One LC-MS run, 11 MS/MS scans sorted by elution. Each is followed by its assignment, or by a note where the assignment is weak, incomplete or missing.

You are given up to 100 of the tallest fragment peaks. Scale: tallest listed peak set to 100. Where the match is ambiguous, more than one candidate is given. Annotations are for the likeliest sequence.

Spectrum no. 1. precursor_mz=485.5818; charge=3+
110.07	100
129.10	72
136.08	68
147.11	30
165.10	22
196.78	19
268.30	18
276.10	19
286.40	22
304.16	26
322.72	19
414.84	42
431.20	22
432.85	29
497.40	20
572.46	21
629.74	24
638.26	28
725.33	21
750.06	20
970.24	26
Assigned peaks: -
Proposed peptides: no reliable match

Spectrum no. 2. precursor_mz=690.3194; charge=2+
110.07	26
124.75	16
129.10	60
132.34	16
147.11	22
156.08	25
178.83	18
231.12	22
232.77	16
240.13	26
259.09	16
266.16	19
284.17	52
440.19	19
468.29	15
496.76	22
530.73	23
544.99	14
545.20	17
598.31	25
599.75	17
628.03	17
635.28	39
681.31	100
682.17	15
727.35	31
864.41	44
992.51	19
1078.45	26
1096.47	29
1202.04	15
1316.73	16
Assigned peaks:
immonium H	110.07
y1-18	129.10
y1	147.11
b2	259.09
y2-18	266.16
y2	284.17
y7^2	496.76
y4	598.31
b5-18	635.28
precursor-18^2	681.31
y5	727.35
y6	864.41
y7	992.51
b8-18	1078.45
b8	1096.47
Proposed peptides:
1. EEEKHEWQHK: almost certain

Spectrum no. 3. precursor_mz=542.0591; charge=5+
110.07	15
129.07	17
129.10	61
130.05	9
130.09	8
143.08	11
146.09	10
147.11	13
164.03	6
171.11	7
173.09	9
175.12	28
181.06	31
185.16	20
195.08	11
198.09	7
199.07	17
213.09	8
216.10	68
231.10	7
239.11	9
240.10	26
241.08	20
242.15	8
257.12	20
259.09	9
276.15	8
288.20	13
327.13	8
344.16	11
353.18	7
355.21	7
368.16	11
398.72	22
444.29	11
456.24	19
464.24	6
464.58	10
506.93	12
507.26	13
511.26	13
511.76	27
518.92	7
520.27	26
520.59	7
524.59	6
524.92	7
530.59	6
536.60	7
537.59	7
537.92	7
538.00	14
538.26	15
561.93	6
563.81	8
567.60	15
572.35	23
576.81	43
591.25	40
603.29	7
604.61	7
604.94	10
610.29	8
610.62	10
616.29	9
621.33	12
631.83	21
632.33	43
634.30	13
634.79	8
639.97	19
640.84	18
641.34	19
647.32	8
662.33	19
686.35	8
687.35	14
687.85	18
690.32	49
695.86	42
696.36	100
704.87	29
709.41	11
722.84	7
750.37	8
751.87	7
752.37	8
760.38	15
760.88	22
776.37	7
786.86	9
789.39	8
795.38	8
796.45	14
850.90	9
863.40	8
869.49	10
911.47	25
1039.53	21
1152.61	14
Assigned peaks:
immonium H	110.07
y1	175.12
y12^3	530.59
b5	591.25
y9^2	603.29
y14^3	616.29
y15^3	639.97
a6	662.33
b6	690.32
y12-17^2	786.86
b7	789.39
y12^2	795.38
y13-17^2	850.90
Proposed peptides:
1. DRDFGVVAEQQQQHHQEDQQKR: highly likely

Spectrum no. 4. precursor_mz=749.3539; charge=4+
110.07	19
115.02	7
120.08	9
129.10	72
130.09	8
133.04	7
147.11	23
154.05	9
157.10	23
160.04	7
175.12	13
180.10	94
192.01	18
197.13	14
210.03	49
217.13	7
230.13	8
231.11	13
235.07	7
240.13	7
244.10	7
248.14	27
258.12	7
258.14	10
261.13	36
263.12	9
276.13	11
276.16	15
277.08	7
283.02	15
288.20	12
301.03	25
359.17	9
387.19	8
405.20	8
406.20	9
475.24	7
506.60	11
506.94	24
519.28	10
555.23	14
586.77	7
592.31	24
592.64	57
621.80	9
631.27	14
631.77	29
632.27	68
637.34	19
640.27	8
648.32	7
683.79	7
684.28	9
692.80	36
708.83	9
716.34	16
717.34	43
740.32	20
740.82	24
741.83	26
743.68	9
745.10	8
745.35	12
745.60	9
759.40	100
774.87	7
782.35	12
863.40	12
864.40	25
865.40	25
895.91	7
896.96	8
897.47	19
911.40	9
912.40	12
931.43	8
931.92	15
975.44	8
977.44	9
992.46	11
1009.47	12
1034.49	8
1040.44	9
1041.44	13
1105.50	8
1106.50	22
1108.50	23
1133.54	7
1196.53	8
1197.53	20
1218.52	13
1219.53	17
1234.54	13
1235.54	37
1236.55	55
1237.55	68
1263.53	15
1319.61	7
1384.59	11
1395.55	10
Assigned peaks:
immonium H	110.07
immonium F	120.08
y1-18	129.10
y1-17	130.09
y1	147.11
b2-18	240.13
b2	258.14
b6-18^2	387.19
precursor-17^4	745.10
precursor-17^4 M+1	745.35
precursor-17^4 M+2	745.60
y6	759.40
y14^2	895.91
y15^2	931.43
y15^2 M+1	931.92
y17^2	1009.47
b9	1034.49
b12	1319.61
Proposed peptides:
1. EKDRDFSVGVADQHQQEEHQLDQQK: highly likely
Likely interfering peptide: IM[Oxidation]ENQSEELEEK (2+), giving b2 261.13, y2 276.16, y3 405.20, b5 632.27, y7 863.40, y9 1105.50, y10 1234.54

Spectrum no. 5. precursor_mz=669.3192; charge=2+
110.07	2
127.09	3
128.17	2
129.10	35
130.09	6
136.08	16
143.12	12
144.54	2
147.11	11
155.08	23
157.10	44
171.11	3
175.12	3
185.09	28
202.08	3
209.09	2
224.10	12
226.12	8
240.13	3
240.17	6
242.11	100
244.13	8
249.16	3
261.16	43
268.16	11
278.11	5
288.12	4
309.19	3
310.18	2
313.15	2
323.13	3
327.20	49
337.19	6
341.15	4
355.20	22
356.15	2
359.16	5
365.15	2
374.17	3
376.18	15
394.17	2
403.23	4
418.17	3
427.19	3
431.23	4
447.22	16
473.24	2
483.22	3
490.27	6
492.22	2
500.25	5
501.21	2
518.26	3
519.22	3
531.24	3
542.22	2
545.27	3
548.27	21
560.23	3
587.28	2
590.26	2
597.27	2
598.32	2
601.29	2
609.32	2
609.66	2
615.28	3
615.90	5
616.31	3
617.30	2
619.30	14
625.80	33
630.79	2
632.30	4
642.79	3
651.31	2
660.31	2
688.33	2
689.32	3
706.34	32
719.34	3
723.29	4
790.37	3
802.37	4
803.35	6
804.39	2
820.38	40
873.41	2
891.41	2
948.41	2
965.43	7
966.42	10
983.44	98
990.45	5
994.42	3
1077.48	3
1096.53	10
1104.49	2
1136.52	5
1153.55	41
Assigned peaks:
int(PG-28)	127.09
y1-18	129.10
y1-17	130.09
immonium Y	136.08
int(GI-28)	143.12
y1	147.11
int(PG)	155.08
a2	157.10
int(GI)	171.11
b2	185.09
int(NS)	202.08
b3-18	224.10
b3	242.11
y2-17	244.13
y2	261.16
int(PGI)	268.16
int(YN)	278.11
int(TAD)	288.12
a4	327.20
b4-18	337.19
b4	355.20
y3-17	359.16
int(YNS)	365.15
int(NSAT)	374.17
y3	376.18
int(PGIY)	431.23
y4	447.22
y9-18^2	483.22
a5	490.27
y9^2	492.22
b5-18	500.25
b5	518.26
y5-17	531.24
int(PGIYN)	545.27
y5	548.27
y6-18	601.29
b6-17	615.28
y12-17^2	617.30
y6	619.30
y12^2	625.80
b6	632.30
precursor-18^2	660.31
y7-18	688.33
y7	706.34
b7	719.34
b8	790.37
y8-18	802.37
y8-17	803.35
y8	820.38
b9-18	873.41
b9	891.41
y9-18	965.43
y9-17	966.42
y9	983.44
b11	1077.48
y10	1096.53
y11-17	1136.52
y11	1153.55
Proposed peptides:
1. SPGIYNSATADNK: almost certain

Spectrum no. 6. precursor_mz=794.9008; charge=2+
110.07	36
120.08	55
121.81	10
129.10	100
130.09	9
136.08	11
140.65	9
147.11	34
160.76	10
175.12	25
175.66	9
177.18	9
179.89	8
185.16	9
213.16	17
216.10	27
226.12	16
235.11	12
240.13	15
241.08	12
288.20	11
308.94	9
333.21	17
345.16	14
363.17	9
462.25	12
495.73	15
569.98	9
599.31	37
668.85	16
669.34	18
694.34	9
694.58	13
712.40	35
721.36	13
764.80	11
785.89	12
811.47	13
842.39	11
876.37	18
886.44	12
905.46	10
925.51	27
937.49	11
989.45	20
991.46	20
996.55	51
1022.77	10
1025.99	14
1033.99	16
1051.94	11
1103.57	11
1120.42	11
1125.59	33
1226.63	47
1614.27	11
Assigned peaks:
immonium H	110.07
immonium F	120.08
y1-18	129.10
y1-17	130.09
y1	147.11
int(VL-28)	185.16
int(VL)	213.16
int(SQ)	216.10
b2	235.11
y3	333.21
b3-18	345.16
b3	363.17
y4	462.25
y5	599.31
y12-18^2	668.85
y12-17^2	669.34
y6	712.40
y13^2	721.36
precursor-18^2	785.89
y7	811.47
y8	925.51
y9	996.55
y10	1125.59
y11	1226.63
Proposed peptides:
1. FSQTEANVLHESVK: almost certain

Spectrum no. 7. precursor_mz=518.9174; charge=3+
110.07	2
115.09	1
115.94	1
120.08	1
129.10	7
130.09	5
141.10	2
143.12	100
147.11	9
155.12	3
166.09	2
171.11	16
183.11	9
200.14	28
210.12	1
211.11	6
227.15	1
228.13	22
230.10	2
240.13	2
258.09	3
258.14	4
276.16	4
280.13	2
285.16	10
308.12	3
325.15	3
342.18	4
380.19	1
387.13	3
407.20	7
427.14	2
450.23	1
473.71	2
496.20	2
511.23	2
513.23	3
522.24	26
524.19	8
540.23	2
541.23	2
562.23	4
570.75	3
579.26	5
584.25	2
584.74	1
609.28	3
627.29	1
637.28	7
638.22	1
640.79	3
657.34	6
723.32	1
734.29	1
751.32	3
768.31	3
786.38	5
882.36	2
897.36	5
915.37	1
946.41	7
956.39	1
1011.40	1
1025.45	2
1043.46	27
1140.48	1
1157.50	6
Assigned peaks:
immonium H	110.07
y1-18	129.10
y1-17	130.09
a2	143.12
y1	147.11
b2	171.11
int(IN-28)	200.14
int(IN)	228.13
int(PC[Carbamidomethyl]-28)	230.10
int(PC[Carbamidomethyl])	258.09
y2-18	258.14
y2	276.16
b3	285.16
int(NLN)	342.18
int(EHI)	380.19
int(PC[Carbamidomethyl]E)	387.13
y3	407.20
int(C[Carbamidomethyl]EH)	427.14
y7^2	473.71
int(EHIM)	511.23
y8-18^2	513.23
y8^2	522.24
int(PC[Carbamidomethyl]EH)	524.19
int(C[Carbamidomethyl]EHI)	540.23
y9-17^2	570.75
y9^2	579.26
y10-17^2	627.29
int(PC[Carbamidomethyl]EHI)	637.28
y5	657.34
y6	786.38
y7	946.41
y8-18	1025.45
y8	1043.46
y9-17	1140.48
y9	1157.50
Proposed peptides:
1. GINLNPC[Carbamidomethyl]EHIMEK: almost certain

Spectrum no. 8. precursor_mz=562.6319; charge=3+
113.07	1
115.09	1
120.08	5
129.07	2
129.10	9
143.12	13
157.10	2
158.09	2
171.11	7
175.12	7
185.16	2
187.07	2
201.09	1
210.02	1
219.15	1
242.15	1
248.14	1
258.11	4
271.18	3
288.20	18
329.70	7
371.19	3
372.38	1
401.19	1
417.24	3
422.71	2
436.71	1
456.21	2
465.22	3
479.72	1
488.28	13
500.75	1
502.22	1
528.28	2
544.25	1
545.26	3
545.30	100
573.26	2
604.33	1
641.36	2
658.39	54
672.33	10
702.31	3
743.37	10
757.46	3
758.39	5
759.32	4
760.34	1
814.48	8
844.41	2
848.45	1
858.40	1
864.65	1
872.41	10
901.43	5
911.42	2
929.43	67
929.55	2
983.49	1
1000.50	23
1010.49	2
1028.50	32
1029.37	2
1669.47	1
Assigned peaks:
int(GA)	129.07
int(GV-28)	129.10
a2	143.12
int(GV)	157.10
y1-17	158.09
b2	171.11
y1	175.12
int(DA)	187.07
int(AE)	201.09
int(IGA)	242.15
int(AEG)	258.11
y2-17	271.18
y2	288.20
y6^2	329.70
int(IGAE)	371.19
y3	417.24
b8^2	436.71
b9-18^2	456.21
b9^2	465.22
y4	488.28
int(TRED)	502.22
y5-17	528.28
y5	545.30
y6-17	641.36
y6	658.39
b6	672.33
b7	743.37
y7	757.46
y14^2	758.39
y8	814.48
a8	844.41
b8	872.41
a9	901.43
b9-18	911.42
b9	929.43
a10	1000.50
b10-18	1010.49
b10	1028.50
Proposed peptides:
1. AVTREDAEGVIGAELR: almost certain

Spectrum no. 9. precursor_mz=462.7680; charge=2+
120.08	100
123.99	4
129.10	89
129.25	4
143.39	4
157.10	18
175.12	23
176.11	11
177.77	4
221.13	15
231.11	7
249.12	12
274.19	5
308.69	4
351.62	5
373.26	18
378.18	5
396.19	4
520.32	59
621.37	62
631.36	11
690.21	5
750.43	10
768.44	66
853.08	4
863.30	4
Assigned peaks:
immonium F	120.08
a2	129.10
b2	157.10
y1	175.12
int(FT-28)	221.13
int(FT-18)	231.11
int(FT)	249.12
y2	274.19
y3	373.26
int(FTF-18)	378.18
int(FTF)	396.19
y4	520.32
y5	621.37
y6-18	750.43
y6	768.44
Proposed peptides:
1. GVFTFVVR: almost certain

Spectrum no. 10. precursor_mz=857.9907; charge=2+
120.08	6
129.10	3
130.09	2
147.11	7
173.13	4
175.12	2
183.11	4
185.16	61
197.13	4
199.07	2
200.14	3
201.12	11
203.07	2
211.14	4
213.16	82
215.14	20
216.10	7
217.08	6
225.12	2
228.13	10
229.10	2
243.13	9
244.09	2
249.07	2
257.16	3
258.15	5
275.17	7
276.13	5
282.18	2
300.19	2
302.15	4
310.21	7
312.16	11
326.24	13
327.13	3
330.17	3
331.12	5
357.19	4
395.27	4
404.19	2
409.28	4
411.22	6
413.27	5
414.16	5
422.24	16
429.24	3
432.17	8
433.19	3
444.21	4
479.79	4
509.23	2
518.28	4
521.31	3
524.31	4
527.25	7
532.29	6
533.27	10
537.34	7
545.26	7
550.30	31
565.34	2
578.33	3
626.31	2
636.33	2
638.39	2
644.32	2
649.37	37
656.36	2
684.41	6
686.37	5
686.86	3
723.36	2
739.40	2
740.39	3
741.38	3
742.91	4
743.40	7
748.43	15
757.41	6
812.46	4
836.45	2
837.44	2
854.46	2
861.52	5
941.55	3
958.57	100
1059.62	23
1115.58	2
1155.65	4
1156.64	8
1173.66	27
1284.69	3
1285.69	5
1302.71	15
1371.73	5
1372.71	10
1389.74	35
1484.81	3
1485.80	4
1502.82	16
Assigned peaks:
immonium F	120.08
y1-18	129.10
y1-17	130.09
y1	147.11
int(LS-28)	173.13
int(LS-18)	183.11
a2	185.16
int(SE-18)	199.07
int(VQ-28)	200.14
int(LS)	201.12
int(PL)	211.14
b2	213.16
int(NT)	216.10
int(SE)	217.08
int(VQ)	228.13
int(EN)	244.09
y2-18	257.16
y2-17	258.15
y2	275.17
int(QF)	276.13
int(VLS-18)	282.18
int(VLS)	300.19
int(PLV)	310.21
int(LSE-18)	312.16
b3	326.24
int(LSE)	330.17
int(SEN)	331.12
b4-18	395.27
int(QFQ)	404.19
int(PLVV)	409.28
b4	413.27
y3	422.24
int(VLSE)	429.24
int(SENT)	432.17
int(LSEN)	444.21
y8^2	479.79
y9-18^2	521.31
b5-18	524.31
y4-18	532.29
y4-17	533.27
int(PLVVQ)	537.34
y4	550.30
y10-18^2	578.33
y5	649.37
b6	656.36
int(PLVVQF)	684.41
y12-18^2	686.37
y12-17^2	686.86
b7-18	739.40
b7-17	740.39
y13-18^2	742.91
y13-17^2	743.40
y6	748.43
b7	757.41
b8-18	836.45
b8-17	837.44
b8	854.46
y7	861.52
y8-17	941.55
y8	958.57
y9	1059.62
y10-18	1155.65
y10-17	1156.64
y10	1173.66
y11-18	1284.69
y11-17	1285.69
y11	1302.71
y12-18	1371.73
y12-17	1372.71
y12	1389.74
y13-18	1484.81
y13-17	1485.80
y13	1502.82
Proposed peptides:
1. LVLSENTPLVVQFQK: almost certain

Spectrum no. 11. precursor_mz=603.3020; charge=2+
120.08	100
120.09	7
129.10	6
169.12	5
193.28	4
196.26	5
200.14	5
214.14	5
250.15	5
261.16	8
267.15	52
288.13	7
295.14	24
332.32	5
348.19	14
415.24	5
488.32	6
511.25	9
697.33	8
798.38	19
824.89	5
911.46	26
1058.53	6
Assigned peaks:
immonium F	120.08
y1-18	129.10
y2	261.16
a2	267.15
int(TW)	288.13
b2	295.14
y3	348.19
y4	511.25
y5	697.33
y6	798.38
y7	911.46
y8	1058.53
Proposed peptides:
1. FFLTWYSNK: almost certain

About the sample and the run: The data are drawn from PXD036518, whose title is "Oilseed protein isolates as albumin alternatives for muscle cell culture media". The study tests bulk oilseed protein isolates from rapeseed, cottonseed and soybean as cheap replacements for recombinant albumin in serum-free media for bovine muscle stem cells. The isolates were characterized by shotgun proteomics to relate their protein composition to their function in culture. Experimental condition: organism: Glycine max; material: soybean protein isolate; extract: alkaline extraction, acid precipitation, soluble at pH 7.2, ultrafiltration 3 kDa. Digestion enzyme: trypsin. The peptide ions were fragmented by HCD; the mass spectrometer was Orbitrap Exploris 480.